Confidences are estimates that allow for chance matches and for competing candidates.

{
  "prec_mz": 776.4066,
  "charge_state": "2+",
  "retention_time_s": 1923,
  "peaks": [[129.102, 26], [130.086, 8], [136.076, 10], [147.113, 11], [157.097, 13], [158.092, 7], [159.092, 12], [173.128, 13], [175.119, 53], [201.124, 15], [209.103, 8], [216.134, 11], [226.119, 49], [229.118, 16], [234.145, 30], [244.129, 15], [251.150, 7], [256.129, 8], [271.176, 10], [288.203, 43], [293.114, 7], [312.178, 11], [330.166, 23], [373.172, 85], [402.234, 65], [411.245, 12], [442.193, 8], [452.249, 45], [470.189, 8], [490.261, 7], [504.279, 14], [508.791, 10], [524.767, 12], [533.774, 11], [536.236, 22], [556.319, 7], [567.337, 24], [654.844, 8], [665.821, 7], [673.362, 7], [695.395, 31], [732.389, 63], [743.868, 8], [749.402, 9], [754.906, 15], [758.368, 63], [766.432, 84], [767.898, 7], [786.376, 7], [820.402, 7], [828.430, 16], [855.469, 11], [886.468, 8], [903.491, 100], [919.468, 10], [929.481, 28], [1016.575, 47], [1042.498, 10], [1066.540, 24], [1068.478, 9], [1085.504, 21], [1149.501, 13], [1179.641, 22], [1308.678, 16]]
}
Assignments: y1 +R at 175.12 | y2 +H at 312.18 | y3 +V at 411.25 | y5 +GV at 567.34 | y6 +Q at 695.40 | y7 +A at 766.43 | y8 +H at 903.49 | y8^2+ at 452.25 | y9 +L at 1016.58 | y9^2+ at 508.79 | y10 +Y at 1179.64 | y11 +E at 1308.68 | y11^2+ at 654.84 | b2 +[Carbamyl]-TV at 244.13 | b3 +E at 373.17 | b4 +Y at 536.24 | b6 +LH at 786.38 | b9 +AQG at 1042.50 | y1-17 at 158.09 | y7-17 at 749.40 | y8-17 at 886.47 | b2-18 at 226.12 | a2 at 216.13 | prec-17^2+ at 767.90 | internal GV-28 at 129.10 | internal GV at 157.10 | internal VE-28 at 201.12 | internal HA at 209.10 | internal VE at 229.12 | internal LH at 251.15 | internal EY at 293.11 | immonium Y at 136.08
Shortlist:
- [Carbamyl]-TVEYLHAQGVVHR (99%)
Chemical formula: C68H106N22O20; Precursor mass error: +2.1 ppm; Matched intensity: 57%; Organism: Homo sapiens; Observed mass: 1550.799 Da

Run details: Species of origin: Homo sapiens. Recorded for this sample: clinical group: histologically normal; time: adult; material: monocytes; extract: basic reversed-phase peptide fractionation; method: basic reversed-phase fractionation, LTQ Orbitrap Elite; fraction: 07. Digest: trypsin. Precursors were fragmented using HCD.